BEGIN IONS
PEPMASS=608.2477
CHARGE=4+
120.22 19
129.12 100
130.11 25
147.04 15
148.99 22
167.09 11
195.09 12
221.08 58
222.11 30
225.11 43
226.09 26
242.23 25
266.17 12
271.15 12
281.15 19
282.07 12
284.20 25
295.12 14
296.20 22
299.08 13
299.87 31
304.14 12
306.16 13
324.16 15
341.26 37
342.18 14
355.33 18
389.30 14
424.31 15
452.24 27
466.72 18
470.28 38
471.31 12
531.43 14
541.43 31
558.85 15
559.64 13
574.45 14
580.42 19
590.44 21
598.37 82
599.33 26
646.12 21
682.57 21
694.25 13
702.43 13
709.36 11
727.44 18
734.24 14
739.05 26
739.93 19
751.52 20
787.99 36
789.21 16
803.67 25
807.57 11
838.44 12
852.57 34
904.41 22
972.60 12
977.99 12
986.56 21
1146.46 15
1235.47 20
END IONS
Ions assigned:
mz,ion
147.04,y1 +K
284.20,y2 +H
341.26,y3 +G
470.28,y4 +E
541.43,y5 +A
271.15,y5(2+)
598.37,y6 +G
299.87,y6(2+)
727.44,y7 +E
751.52,y14(2+)
242.23,b2 +LK
389.30,b3 +F
195.09,b3(2+)
787.99,b13(2+)
852.57,b14(2+) +E
129.12,y1-H2O
266.17,y2-H2O
324.16,y3-NH3
452.24,y4-H2O
709.36,y7-H2O
838.44,y8-H2O
225.11,b2-NH3
702.43,b6-H3PO4
739.05,b13-H3PO4(2+)
803.67,b14-H3PO4(2+)
580.42,b10-H3PO4(2+) or y6-H2O
972.60,y18-H3PO4(2+) or b17-NH3(2+)
120.22,F immonium
471.31,y4 iso1
599.33,y6 iso1
Hits:
1) LKFS(ph)DEEDGRDSDEEGAEGHK - 0.55
2) LKFSDEEDGRDS(ph)DEEGAEGHK - 0.45
Localization is not certain.
Source protein: Protein PRRC2A (Prrc2a, Q7TSC1); Species: Mus musculus; Observed mass: 2428.962 Da

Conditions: The origin of the sample is Mus musculus. Run on Orbitrap Fusion Lumos. Low-resolution MS/MS; allow 0.5 m/z on fragment masses.